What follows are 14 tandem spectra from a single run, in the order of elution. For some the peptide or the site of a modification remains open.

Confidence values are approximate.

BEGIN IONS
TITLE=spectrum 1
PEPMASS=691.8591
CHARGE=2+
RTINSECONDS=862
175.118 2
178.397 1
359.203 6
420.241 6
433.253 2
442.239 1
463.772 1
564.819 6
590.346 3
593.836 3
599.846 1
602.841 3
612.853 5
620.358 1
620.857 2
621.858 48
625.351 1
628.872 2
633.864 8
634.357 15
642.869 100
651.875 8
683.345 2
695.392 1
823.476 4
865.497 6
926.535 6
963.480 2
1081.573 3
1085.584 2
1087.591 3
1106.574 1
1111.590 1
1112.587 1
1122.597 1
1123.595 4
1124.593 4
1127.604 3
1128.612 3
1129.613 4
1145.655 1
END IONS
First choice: (+304.21)-DGLPRT(+79.97)PSR (confidence 0.99)
Bonds covered: 4 of 8
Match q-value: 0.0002
Species: Homo sapiens
Order not shown by the fragments: G2-L3, P4-T6, P7-S8
Annotation:
175.118 y1
359.203 y3
420.241 b1
433.253 y8-H3PO4²⁺
442.239 y4-H3PO4
463.772 b6-H3PO4²⁺
590.346 b3
642.869 precursor-H3PO4²⁺
683.345 precursor-NH3²⁺
695.392 y6-H3PO4
865.497 y8-H3PO4
926.535 b6-H3PO4
963.480 y8

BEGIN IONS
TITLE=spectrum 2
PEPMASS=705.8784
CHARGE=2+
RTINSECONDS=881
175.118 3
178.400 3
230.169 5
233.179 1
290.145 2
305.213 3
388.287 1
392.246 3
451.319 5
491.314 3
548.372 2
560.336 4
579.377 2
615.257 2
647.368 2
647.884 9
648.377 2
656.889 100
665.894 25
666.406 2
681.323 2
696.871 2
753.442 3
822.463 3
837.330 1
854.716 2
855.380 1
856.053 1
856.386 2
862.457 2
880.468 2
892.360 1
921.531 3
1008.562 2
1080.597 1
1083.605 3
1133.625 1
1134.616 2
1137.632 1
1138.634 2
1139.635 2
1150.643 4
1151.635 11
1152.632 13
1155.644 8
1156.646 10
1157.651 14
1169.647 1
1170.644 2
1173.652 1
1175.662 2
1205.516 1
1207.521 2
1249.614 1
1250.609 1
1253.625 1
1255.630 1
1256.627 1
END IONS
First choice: (+304.21)-SVS(+79.97)SSQK(+304.21) (confidence 0.98)
Bonds covered: 6 of 6
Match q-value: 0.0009
Species: Homo sapiens
Order not shown by the fragments: none
Annotation:
305.213 whole tag
392.246 b1
451.319 y1
491.314 b2
560.336 b3-H3PO4
579.377 y2
647.368 b4-H3PO4
656.889 precursor-H3PO4²⁺
666.406 y3
696.871 precursor-H2O²⁺
753.442 y4
822.463 y5-H3PO4
862.457 b6-H3PO4
921.531 y6-H3PO4

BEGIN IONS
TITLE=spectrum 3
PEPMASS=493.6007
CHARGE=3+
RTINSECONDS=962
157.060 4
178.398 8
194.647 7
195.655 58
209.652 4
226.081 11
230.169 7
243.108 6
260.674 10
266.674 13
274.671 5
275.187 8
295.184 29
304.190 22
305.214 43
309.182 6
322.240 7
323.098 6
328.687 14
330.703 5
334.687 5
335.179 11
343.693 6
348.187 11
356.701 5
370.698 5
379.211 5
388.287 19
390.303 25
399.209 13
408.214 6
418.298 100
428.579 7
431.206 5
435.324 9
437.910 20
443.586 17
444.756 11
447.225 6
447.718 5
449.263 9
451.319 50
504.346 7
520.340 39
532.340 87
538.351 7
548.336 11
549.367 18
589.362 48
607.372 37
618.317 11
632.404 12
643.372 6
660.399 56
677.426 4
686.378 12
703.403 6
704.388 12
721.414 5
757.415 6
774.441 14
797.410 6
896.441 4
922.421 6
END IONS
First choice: (+304.21)-INQNSS(+79.97)K(+304.21) (confidence 0.98)
Bonds covered: 6 of 6
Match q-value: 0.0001
Species: Homo sapiens
Order not shown by the fragments: none
Annotation:
243.108 int NQ
260.674 y2-H3PO4²⁺
304.190 y3-H3PO4²⁺
305.214 whole tag
390.303 a1
418.298 b1
451.319 y1
504.346 a2
520.340 y2-H3PO4
532.340 b2
607.372 y3-H3PO4
618.317 y2
632.404 a3
643.372 b3-NH3
660.399 b3
721.414 y4-H3PO4
757.415 b4-NH3
774.441 b4

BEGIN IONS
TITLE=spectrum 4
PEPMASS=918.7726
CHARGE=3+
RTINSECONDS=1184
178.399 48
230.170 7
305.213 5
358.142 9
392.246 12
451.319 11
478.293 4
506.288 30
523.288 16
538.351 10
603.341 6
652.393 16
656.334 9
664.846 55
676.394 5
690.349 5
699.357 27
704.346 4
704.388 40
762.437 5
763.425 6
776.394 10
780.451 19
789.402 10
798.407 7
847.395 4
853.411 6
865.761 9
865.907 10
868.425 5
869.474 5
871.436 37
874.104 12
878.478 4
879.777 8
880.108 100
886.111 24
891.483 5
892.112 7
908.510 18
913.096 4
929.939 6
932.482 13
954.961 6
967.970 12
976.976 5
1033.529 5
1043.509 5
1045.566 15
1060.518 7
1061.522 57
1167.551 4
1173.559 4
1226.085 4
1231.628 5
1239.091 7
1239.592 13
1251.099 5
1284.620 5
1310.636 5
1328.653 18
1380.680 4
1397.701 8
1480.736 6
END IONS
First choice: (+304.21)-SNPTPMEPTS(+79.97)PGEHQQNSK(+304.21) (confidence 0.98)
Bonds covered: 14 of 18
Species: Homo sapiens
Order not shown by the fragments: P5-M6, P8-S10, G12-E13
Annotation:
305.213 whole tag
358.142 int PME
392.246 b1
451.319 y1
478.293 a2
506.288 b2
523.288 y6²⁺
538.351 y2
603.341 b3
652.393 y3
656.334 y9-NH3²⁺
664.846 y9²⁺
676.394 a4
699.357 y10-H3PO4²⁺
704.388 b4
762.437 y4-H2O
763.425 y4-NH3
780.451 y4
798.407 y12-H3PO4²⁺
847.395 y12²⁺
886.111 precursor-H3PO4³⁺
891.483 y5-NH3
908.510 y5
913.096 precursor-NH3³⁺
932.482 b6
976.976 y15-H3PO4²⁺
1033.529 a7
1043.509 b7-H2O
1045.566 y6
1061.522 b7
1231.628 y8
1328.653 b10-H3PO4
1397.701 y10-H3PO4

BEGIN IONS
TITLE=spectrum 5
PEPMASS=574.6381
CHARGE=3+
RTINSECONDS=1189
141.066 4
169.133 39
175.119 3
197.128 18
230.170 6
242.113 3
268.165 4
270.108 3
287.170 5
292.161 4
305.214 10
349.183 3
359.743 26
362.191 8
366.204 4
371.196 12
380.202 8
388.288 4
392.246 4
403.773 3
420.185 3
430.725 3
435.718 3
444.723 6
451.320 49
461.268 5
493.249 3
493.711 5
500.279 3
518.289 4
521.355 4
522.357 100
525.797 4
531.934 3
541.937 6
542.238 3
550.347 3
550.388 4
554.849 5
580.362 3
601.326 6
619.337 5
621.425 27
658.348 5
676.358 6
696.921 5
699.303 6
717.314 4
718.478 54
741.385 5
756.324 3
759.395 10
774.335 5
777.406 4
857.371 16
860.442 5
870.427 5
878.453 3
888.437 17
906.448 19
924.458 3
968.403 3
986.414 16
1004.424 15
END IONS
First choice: (+304.21)-SS(+79.97)GTGTEPVAK(+304.21) (confidence 0.95)
Bonds covered: 7 of 10
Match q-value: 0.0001
Species: Homo sapiens
Order not shown by the fragments: S2-T4, T6-E7
Annotation:
169.133 int PV-CO
197.128 int PV
268.165 int PVA
305.214 whole tag
359.743 y4²⁺
392.246 b1
451.320 y1
461.268 b2-H3PO4
518.289 b3-H3PO4
522.357 y2
619.337 b4-H3PO4
621.425 y3
676.358 b5-H3PO4
699.303 b4-H2O
717.314 b4
718.478 y4
756.324 b5-H2O
774.335 b5
777.406 b6-H3PO4
857.371 b6-H2O
906.448 b7-H3PO4
986.414 b7-H2O
1004.424 b7

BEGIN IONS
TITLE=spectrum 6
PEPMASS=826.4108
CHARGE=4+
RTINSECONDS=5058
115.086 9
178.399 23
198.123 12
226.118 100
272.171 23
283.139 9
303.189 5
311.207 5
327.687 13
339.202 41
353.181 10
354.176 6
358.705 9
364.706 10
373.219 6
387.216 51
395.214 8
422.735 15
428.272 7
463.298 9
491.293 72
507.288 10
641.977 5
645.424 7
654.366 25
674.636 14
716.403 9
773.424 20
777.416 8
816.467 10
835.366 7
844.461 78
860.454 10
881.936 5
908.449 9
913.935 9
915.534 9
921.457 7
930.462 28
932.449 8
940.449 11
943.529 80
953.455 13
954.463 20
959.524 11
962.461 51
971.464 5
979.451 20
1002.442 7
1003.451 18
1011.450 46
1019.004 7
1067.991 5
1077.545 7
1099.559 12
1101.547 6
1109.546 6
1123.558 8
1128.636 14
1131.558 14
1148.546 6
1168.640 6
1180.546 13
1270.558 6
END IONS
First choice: (+304.21)-WPQGAVPQLPPSAPATS(+79.97)EM(+15.99)TTTPERPR (confidence 0.35); else (+304.21)-WPQGAVPQLPPSAPAT(+79.97)SEM(+15.99)TTTPERPR (confidence 0.15); else (+304.21)-WPQGAVPQLPPSAPATSEM(+15.99)TTT(+79.97)PERPR (confidence 0.10); else (+304.21)-WPQGAVPQLPPSAPATSEM(+15.99)TT(+79.97)TPERPR (confidence 0.10)
Annotation, assuming the first:
198.123 int PQ-CO
226.118 int PQ
272.171 y2
283.139 int PQG
327.687 y5²⁺
339.202 int PQL
353.181 int PPSA
354.176 int PQGA
428.272 y3
463.298 a1
491.293 b1
654.366 y5
674.636 y18³⁺
716.403 b3
773.424 b4
816.467 a5
835.366 y14²⁺
844.461 b5
913.935 y17-H3PO4²⁺
915.534 a6
943.529 b6
962.461 y18-H3PO4²⁺
979.451 y18-CH4SO²⁺
1002.442 y18-H2O²⁺
1011.450 y18²⁺
1019.004 y19-H3PO4²⁺
1067.991 y19²⁺
1101.547 precursor³⁺
1131.558 y21-H3PO4²⁺
1148.546 y21-CH4SO²⁺
1168.640 b8
1180.546 y21²⁺

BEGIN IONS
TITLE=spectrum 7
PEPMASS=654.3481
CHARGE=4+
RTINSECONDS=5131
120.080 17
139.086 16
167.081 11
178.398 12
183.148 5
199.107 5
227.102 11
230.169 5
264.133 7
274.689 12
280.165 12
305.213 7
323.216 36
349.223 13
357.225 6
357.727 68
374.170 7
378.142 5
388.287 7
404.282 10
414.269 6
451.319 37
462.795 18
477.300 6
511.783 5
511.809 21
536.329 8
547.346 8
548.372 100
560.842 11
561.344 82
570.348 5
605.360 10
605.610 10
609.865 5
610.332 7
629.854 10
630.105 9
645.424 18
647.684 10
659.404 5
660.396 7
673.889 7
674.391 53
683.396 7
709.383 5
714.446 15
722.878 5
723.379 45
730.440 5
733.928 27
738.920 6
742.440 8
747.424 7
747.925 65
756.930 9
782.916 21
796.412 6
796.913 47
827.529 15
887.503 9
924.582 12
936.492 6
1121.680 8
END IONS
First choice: (+304.21)-SK(+304.21)ES(+79.97)VPEFPLS(+79.97)PPK(+304.21) (confidence 0.85); else (+304.21)-S(+79.97)K(+304.21)ESVPEFPLS(+79.97)PPK(+304.21) (confidence 0.10)
Bonds covered: 7 of 13
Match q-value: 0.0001
Species: Homo sapiens
Order not shown by the fragments: S1-E3, S4-V5, P6-E7, P9-S11
Annotation, assuming the first:
120.080 imm F
199.107 int PE-CO
227.102 int PE
274.689 y2²⁺
305.213 whole tag
323.216 y3²⁺
357.727 y4-H3PO4²⁺
374.170 int PEF
378.142 int PLS(+79.97)
414.269 y5-H3PO4²⁺
451.319 y1
462.795 y6-H3PO4²⁺
477.300 b3²⁺
511.783 y6²⁺
511.809 b4-H3PO4²⁺
536.329 y7-H3PO4²⁺
548.372 y2
561.344 b5-H3PO4²⁺
609.865 b6-H3PO4²⁺
610.332 b5²⁺
629.854 precursor-H3PO4⁴⁺
630.105 precursor-H3PO4⁴⁺ 13C
645.424 y3
674.391 b7-H3PO4²⁺
714.446 y4-H3PO4
723.379 b7²⁺
747.925 b8-H3PO4²⁺
796.913 b8²⁺
827.529 y5-H3PO4
924.582 y6-H3PO4
936.492 b11-H3PO4²⁺
1121.680 b5-H3PO4

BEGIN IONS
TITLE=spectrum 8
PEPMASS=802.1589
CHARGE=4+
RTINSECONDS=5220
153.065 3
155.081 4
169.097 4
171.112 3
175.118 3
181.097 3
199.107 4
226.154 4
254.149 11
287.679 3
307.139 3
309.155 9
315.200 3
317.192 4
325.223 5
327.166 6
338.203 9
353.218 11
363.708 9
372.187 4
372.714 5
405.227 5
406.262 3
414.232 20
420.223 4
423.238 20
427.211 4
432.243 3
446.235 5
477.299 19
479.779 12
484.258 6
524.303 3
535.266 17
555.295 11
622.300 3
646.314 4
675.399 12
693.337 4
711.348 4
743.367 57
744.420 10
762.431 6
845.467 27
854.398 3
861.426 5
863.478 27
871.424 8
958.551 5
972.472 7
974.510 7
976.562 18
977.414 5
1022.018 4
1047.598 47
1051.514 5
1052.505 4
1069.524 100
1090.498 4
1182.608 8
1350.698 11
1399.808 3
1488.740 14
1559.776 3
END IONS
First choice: (+304.21)-TAPTSTIAPGVVMASS(+79.97)PALPTQPAEEAAR (confidence 0.80); else (+304.21)-TAPTSTIAPGVVMAS(+79.97)SPALPTQPAEEAAR (confidence 0.20)
Species: Homo sapiens
Annotation, assuming the first:
155.081 int PG
169.097 int AP
171.112 int PT-CO
175.118 y1
181.097 int PT-H2O
199.107 int PT
254.149 int PGV
309.155 int PTQ-H2O
317.192 y3
327.166 int PTQ
353.218 int PGVV
372.187 y7²⁺
406.262 b1
427.211 y8-H2O²⁺
446.235 y4
477.299 b2
484.258 int PGVVM
535.266 y10²⁺
555.295 int PGVVMA
646.314 y6
675.399 b4
743.367 y7
744.420 b5-H2O
762.431 b5
845.467 b6-H2O
854.398 y8-NH3
863.478 b6
871.424 y8
958.551 b7-H2O
972.472 y9
976.562 b7
1047.598 b8
1051.514 y10-H2O
1052.505 y10-NH3
1069.524 y10
1182.608 y11
1350.698 y13
1399.808 b12

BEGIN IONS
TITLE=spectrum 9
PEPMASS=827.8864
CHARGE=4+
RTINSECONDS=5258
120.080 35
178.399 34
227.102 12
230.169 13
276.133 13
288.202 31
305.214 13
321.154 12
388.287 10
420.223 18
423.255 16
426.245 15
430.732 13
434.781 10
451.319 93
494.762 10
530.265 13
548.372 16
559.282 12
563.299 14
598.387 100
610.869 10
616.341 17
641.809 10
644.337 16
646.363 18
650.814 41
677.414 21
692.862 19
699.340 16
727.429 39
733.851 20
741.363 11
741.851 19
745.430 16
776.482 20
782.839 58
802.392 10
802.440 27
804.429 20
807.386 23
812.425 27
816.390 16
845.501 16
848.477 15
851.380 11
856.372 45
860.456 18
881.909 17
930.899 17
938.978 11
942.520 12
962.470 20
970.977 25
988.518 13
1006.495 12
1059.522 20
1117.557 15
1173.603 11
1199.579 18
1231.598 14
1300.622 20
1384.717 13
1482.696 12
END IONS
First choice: (+304.21)-FGHVDQENS(+79.97)PSFMFQGSSNTEFK(+304.21) (confidence 0.99)
Bonds covered: 12 of 22
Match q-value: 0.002
Species: Homo sapiens
Order not shown by the fragments: F1-H3, S9-M13, F14-Q15, G16-S18, N19-T20
Annotation:
120.080 imm F
276.133 int FQ
305.214 whole tag
430.732 b5²⁺
451.319 y1
494.762 b6²⁺
559.282 b7²⁺
598.387 y2
646.363 b3
650.814 b9-H3PO4²⁺
699.340 b10-H3PO4²⁺
727.429 y3
745.430 b4
782.839 b11-H2O²⁺
816.390 b12-H3PO4²⁺
856.372 b12-H2O²⁺
860.456 b5
881.909 b13-H3PO4²⁺
930.899 b13²⁺
942.520 y5
988.518 b6
1117.557 b7
1173.603 y8
1231.598 b8
1300.622 b9-H3PO4

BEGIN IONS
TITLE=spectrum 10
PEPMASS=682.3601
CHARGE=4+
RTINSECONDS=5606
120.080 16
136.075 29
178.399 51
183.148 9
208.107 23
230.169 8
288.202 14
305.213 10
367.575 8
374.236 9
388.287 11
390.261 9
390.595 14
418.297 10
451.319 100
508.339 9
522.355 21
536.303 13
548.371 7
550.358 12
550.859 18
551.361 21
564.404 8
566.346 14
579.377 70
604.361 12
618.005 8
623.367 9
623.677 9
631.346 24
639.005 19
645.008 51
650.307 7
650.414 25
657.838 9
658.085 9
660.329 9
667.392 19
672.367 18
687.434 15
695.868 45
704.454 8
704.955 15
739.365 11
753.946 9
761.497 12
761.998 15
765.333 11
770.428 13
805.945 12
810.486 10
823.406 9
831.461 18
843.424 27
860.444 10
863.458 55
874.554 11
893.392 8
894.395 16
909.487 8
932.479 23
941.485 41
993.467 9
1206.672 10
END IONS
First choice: (+304.21)-LGELTM(+15.99)QLHPVADSS(+79.97)PAGAK(+304.21) (confidence 0.80); else (+304.21)-LGELTM(+15.99)QLHPVADS(+79.97)SPAGAK(+304.21) (confidence 0.15)
Species: Homo sapiens
Annotation, assuming the first:
305.213 whole tag
374.236 y5²⁺
418.297 b1
451.319 y1
522.355 y2
579.377 y3
604.361 b3
650.414 y4
672.367 b9²⁺
770.428 b11²⁺
805.945 b12²⁺
863.458 b13²⁺
941.485 b15-H3PO4²⁺
1206.672 b8

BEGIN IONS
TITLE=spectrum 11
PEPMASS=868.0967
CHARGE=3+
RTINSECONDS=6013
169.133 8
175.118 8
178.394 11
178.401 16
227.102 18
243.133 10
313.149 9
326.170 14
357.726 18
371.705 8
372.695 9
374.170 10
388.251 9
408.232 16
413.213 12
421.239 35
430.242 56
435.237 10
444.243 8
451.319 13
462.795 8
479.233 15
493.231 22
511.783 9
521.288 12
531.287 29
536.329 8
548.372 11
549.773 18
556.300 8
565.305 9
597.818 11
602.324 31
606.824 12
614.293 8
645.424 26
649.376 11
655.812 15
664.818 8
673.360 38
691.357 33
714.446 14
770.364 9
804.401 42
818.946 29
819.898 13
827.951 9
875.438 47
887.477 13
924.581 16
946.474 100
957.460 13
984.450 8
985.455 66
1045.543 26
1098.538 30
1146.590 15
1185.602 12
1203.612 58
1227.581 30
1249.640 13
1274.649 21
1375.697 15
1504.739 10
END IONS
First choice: (+304.21)-TDTS(+79.97)PVLETAGTVAAMAATPSAR (confidence 0.85); else (+304.21)-TDT(+79.97)SPVLETAGTVAAMAATPSAR (confidence 0.10)
Bonds covered: 16 of 22
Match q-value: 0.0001
Species: Homo sapiens
Order not shown by the fragments: T1-D2, T3-V6, P20-A22
Annotation, assuming the first:
175.118 y1
243.133 int LE
413.213 y4-NH3
430.242 y4
521.288 b2
531.287 y5
602.324 y6
673.360 y7
691.357 b4-H3PO4
804.401 y8
875.438 y9
887.477 b6-H3PO4
946.474 y10
957.460 a6
985.455 b6
1045.543 y11
1098.538 b7
1146.590 y12
1185.602 y13-H2O
1203.612 y13
1227.581 b8
1274.649 y14
1375.697 y15
1504.739 y16

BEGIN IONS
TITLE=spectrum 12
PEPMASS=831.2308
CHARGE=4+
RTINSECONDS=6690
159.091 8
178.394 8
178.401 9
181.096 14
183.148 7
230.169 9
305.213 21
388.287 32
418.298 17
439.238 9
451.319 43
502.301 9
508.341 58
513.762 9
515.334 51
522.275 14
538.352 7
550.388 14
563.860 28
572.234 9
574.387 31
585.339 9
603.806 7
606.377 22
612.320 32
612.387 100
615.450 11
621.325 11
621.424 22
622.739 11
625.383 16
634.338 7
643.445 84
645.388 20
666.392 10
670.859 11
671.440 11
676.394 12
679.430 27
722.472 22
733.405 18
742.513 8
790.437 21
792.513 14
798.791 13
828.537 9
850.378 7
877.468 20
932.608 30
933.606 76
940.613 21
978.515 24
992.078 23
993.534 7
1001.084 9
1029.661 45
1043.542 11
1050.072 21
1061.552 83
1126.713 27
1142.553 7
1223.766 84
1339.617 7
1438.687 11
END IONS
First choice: (+304.21)-IGSNNSTT(+79.97)PTVPLK(+304.21)PPPPLTLGK(+304.21) (confidence 0.95)
Bonds covered: 15 of 22
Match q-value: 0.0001
Species: Homo sapiens
Order not shown by the fragments: G2-N4, T8-V11, P12-L13, P18-L19
Annotation:
305.213 whole tag
418.298 b1
451.319 y1
502.301 int PPPPL
508.341 y2
515.334 y7²⁺
563.860 y8²⁺
612.387 y9²⁺
621.424 y3
622.739 y12³⁺
643.445 int PLK(+304.21)
676.394 b4
722.472 y4
742.513 int VPLK(+304.21)
790.437 b5
828.537 y10²⁺
877.468 b6
932.608 y6
933.606 y12²⁺
940.613 int PTVPLK(+304.21)
978.515 b7
1001.084 b14-H3PO4²⁺
1029.661 y7
1050.072 b14²⁺
1061.552 b8-H3PO4
1126.713 y8
1223.766 y9
1339.617 b10-H2O
1438.687 b11-H2O

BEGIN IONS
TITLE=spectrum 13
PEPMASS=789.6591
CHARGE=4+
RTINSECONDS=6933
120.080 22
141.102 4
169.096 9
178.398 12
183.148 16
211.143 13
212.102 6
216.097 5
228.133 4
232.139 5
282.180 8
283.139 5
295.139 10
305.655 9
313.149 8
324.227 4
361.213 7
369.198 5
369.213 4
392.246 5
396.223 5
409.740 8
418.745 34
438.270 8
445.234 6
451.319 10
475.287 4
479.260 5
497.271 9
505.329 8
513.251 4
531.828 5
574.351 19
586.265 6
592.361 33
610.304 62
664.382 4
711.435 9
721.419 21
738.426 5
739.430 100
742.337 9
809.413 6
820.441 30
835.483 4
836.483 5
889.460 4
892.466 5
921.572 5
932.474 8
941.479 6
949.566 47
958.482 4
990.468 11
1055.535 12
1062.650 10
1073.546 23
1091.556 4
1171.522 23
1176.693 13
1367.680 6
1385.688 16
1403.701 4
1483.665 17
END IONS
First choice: (+304.21)-SLSFPILNPALSQPSQPSS(+79.97)PLPGSHGR (confidence 0.99)
Bonds covered: 15 of 26
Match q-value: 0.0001
Species: Homo sapiens
Order not shown by the fragments: P9-Q13, P14-Q16, P17-S19, P20-L21, G23-S24, G26-R27
Annotation:
120.080 imm F
141.102 int PA-CO
169.096 int PA
183.148 int PI-CO
211.143 int PI
212.102 int NP
216.097 int SQ
228.133 int LN
232.139 y2
282.180 int PAL
283.139 int NPA
295.139 int SQP-H2O
305.655 y6²⁺
313.149 int SQP
324.227 int PIL
369.198 y3
369.213 int PALS
392.246 b1
396.223 int LNPA
438.270 int PILN
445.234 y9-H3PO4²⁺
497.271 int PALSQ
505.329 b2
513.251 y5
574.351 b3-H2O
586.265 y11²⁺
592.361 b3
610.304 y6
711.435 a4
721.419 b4-H2O
739.430 b4
742.337 y14²⁺
820.441 y8
836.483 b5
889.460 y9-H3PO4
921.572 a6
941.479 y19-H3PO4²⁺
949.566 b6
990.468 y19²⁺
1062.650 b7
1073.546 y11-H3PO4
1171.522 y11
1176.693 b8
1385.688 y14-H3PO4
1483.665 y14

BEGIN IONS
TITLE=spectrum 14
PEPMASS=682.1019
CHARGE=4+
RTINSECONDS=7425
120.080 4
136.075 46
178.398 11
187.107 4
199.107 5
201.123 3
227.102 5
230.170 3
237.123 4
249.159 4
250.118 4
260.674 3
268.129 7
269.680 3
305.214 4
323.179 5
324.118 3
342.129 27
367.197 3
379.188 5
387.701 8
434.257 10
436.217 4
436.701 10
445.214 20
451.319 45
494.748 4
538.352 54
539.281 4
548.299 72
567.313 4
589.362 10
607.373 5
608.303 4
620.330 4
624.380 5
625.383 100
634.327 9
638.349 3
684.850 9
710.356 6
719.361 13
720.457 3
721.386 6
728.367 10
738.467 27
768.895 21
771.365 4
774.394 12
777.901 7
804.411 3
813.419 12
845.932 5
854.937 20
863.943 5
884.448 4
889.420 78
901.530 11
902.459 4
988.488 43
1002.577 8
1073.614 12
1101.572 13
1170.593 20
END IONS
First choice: (+304.21)-ENPEDVLS(+79.97)PTSVATYLSSK(+304.21) (confidence 0.95)
Bonds covered: 13 of 18
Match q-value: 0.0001
Species: Homo sapiens
Order not shown by the fragments: P3-E4, S8-V12
Annotation:
136.075 imm Y
187.107 int SV
199.107 int PT
201.123 int LS
227.102 int PE
260.674 y2-H2O²⁺
269.680 y2²⁺
305.214 whole tag
324.118 int PED-H2O
342.129 int PED
434.257 b1
451.319 y1
538.352 y2
548.299 b2
607.373 y3-H2O
625.383 y3
720.457 y4-H2O
738.467 y4
774.394 b4
889.420 b5
901.530 y5
988.488 b6
1002.577 y6
1073.614 y7
1101.572 b7
1170.593 b8-H3PO4

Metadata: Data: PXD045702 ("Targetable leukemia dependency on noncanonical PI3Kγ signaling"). Biological source: Homo sapiens. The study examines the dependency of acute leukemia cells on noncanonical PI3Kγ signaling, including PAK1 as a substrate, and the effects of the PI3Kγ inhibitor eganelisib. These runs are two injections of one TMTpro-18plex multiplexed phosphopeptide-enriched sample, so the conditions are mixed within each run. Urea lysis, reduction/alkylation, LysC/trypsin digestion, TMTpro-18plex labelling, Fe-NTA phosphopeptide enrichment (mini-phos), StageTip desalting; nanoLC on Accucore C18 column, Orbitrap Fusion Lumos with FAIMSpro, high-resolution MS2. Experimental condition: extract: phosphopeptide enrichment (Fe-NTA). Protease: trypsin. Spectra were acquired by HCD fragmentation; the instrument was Orbitrap Fusion Lumos.